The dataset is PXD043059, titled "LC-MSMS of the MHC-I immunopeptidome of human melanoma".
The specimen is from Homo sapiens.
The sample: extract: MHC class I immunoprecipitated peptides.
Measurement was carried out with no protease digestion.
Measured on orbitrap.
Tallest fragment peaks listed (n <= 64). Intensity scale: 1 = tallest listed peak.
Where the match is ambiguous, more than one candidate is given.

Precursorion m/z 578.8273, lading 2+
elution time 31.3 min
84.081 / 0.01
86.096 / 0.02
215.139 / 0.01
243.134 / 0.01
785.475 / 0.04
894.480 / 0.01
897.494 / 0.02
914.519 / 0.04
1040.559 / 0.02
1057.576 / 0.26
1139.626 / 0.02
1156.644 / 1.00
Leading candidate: LEEQRRVQV
Probability: 0.90
Elemental formula: C48H85N17O16
Matched intensity: 78%
Backbone bonds with an ion: 2 of 8
Identified fragments: {"imm(L/I)": 86.096, "a2": 215.139, "b2": 243.134, "y6": 785.475, "b7-NH3": 894.480, "y7-NH3": 897.494, "y7": 914.519, "parent": 1156.644}